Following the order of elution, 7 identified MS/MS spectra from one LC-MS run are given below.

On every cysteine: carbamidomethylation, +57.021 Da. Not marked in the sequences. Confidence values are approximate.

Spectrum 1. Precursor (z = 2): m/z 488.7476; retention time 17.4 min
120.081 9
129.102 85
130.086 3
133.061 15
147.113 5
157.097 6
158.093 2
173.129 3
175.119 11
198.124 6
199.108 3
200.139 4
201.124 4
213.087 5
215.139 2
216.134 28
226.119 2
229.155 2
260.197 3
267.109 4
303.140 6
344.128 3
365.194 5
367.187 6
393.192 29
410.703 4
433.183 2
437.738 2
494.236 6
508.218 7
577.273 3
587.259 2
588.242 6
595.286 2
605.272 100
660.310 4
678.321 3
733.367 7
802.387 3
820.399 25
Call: (carb)-ISKPDMSR
ID confidence: 99%
Bonds covered: 6 of 7
Assignments:
129.10 a1
157.10 b1
158.09 y1-NH3
175.12 y1
213.09 internal PD
216.13 a2
226.12 b2-H2O
303.14 y5^2
344.13 internal PDM
367.19 y6^2
393.19 y3
410.70 y7^2
508.22 y4
587.26 y5-H2O
588.24 y5-NH3
605.27 y5
733.37 y6
820.40 y7

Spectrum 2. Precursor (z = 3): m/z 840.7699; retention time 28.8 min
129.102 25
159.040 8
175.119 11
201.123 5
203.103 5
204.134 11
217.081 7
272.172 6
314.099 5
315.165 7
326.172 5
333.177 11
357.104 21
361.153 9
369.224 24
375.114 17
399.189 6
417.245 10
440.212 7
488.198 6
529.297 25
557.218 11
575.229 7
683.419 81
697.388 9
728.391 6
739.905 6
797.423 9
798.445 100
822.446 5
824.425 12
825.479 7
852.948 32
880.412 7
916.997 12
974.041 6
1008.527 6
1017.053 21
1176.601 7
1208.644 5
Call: (carb)-DTDISIKPEGVREPDKPAPVEGK
ID confidence: 99%
Bonds covered: 12 of 22
Assignments:
129.10 y1-H2O
159.04 b1
204.13 y2
315.17 y3-H2O
326.17 internal PVE
333.18 y3
357.10 b3-H2O
375.11 b3
488.20 b4
529.30 y5
557.22 b5-H2O
575.23 b5
697.39 y7
739.91 y14^2
825.48 y8
852.95 y16^2
917.00 y17^2
1017.05 y19^2

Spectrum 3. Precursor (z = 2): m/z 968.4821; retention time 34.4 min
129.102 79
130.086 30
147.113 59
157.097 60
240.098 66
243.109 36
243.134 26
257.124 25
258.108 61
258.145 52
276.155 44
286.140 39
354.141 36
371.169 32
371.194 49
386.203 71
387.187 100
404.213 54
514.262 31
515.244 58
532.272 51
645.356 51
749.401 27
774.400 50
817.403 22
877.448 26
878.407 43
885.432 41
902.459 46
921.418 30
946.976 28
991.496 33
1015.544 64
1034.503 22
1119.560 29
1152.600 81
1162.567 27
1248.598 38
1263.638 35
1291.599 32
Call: (carb)-LEQNQQHLQELQQEK
ID confidence: 99%
Bonds covered: 11 of 14
Assignments:
129.10 a1
130.09 y1-NH3
147.11 y1
157.10 b1
240.10 internal EQ-H2O
243.11 internal QN
243.13 internal EL
257.12 internal QQ
258.11 internal EQ
258.15 a2
276.16 y2
286.14 b2
371.17 internal QNQ
371.19 internal LQE
386.20 a3
387.19 y3-NH3
404.21 y3
514.26 y4-H2O
515.24 y4-NH3
532.27 y4
645.36 y5
774.40 y6
817.40 y13-NH3^2
885.43 y7-NH3
902.46 y7
921.42 b7
1015.54 y8
1034.50 b8
1152.60 y9
1162.57 b9
1263.64 y10-NH3
1291.60 b10

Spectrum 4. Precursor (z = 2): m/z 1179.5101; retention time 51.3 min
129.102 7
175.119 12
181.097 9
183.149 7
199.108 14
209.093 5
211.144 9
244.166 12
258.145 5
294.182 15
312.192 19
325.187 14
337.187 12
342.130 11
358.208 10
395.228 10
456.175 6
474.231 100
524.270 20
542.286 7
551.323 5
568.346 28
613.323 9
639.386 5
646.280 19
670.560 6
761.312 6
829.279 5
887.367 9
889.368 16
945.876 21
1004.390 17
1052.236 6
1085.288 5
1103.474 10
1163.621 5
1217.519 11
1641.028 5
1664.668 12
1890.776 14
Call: (carb)-LTPLPEDNSMNVDQDGDPSDR
ID confidence: 99%
Bonds covered: 11 of 20
Assignments:
129.10 a1
175.12 y1
181.10 internal TP-H2O
183.15 internal PL-CO
199.11 internal TP
211.14 internal PL
258.15 b2
294.18 internal TPL-H2O
312.19 internal TPL
337.19 b3-H2O
342.13 internal PED
456.18 internal PEDN
474.23 y4
646.28 y6
761.31 y7
889.37 y8
945.88 y17^2
1004.39 y9
1103.47 y10
1217.52 y11
1664.67 y15
1890.78 y17

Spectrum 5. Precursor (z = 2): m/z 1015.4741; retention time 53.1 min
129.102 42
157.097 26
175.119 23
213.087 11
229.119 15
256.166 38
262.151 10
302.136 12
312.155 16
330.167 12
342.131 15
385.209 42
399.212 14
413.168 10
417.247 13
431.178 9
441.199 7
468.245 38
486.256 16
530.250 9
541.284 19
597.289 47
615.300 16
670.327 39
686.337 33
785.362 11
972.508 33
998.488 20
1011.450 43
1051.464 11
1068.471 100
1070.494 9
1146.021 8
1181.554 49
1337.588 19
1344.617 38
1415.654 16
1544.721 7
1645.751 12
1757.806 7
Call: (carb)-IVETEAYLGPEDEAAHSR
ID confidence: 99%
Bonds covered: 15 of 17
Assignments:
129.10 a1
157.10 b1
175.12 y1
229.12 internal VE
256.17 b2
262.15 y2
302.14 internal TEA
312.16 internal VET-H2O
330.17 internal VET
342.13 internal PED
385.21 b3
399.21 y3
431.18 internal ETEA
468.25 b4-H2O
486.26 b4
541.28 y5
597.29 b5-H2O
615.30 b5
670.33 y6
686.34 b6
785.36 y7
1011.45 y9
1068.47 y10
1181.55 y11
1344.62 y12
1415.65 y13
1645.75 y15

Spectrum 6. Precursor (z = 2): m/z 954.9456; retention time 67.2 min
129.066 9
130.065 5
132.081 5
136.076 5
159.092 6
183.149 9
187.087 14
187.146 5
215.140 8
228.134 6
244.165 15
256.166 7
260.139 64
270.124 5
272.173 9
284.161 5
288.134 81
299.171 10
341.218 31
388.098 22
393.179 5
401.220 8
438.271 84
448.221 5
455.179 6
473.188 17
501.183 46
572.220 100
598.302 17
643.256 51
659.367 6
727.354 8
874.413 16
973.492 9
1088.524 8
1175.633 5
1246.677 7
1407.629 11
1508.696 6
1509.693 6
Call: TWLTN(deam)GFDVFECPPPK
ID confidence: 99%
Bonds covered: 11 of 15
Assignments:
159.09 W immonium
187.15 internal LT-CO
215.14 internal LT
244.17 y2
260.14 a2
270.12 b2-H2O
288.13 b2
341.22 y3
401.22 b3
438.27 y4
598.30 y5
727.35 y6
874.41 y7
973.49 y8
1088.52 y9
1407.63 y12
1508.70 y13
1509.69 y13+i

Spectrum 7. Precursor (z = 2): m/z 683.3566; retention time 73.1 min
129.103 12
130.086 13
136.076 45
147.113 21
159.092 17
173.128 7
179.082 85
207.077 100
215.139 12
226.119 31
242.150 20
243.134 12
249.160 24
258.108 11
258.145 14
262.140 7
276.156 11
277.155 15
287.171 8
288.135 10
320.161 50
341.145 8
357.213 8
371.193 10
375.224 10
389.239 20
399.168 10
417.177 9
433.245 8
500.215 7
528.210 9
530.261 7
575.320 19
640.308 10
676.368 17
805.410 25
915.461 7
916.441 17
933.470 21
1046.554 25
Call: (carb)-YLLQETWLEK
ID confidence: 99%
Bonds covered: 9 of 9
Assignments:
129.10 y1-H2O
130.09 y1-NH3
136.08 Y immonium
147.11 y1
159.09 W immonium
179.08 a1
207.08 b1
215.14 internal LE-CO
242.15 internal LQ
243.13 internal LE
258.11 internal QE
258.15 y2-H2O
276.16 y2
288.14 internal TW
320.16 b2
371.19 internal LQE
389.24 y3
399.17 internal ETW-H2O
417.18 internal ETW
433.25 b3
530.26 internal ETWL
575.32 y4
676.37 y5
805.41 y6
915.46 y7-H2O
916.44 y7-NH3
933.47 y7
1046.55 y8

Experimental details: Origin (species): Homo sapiens. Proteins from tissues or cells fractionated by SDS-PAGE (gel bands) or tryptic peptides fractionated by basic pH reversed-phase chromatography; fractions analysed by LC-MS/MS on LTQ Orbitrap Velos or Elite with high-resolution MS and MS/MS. The sample: clinical group: histologically normal; time: adult; material: monocytes; extract: basic reversed-phase peptide fractionation; method: basic reversed-phase fractionation, LTQ Orbitrap Elite; fraction: 25. The sample was digested using trypsin. Note that fragmentation was by HCD.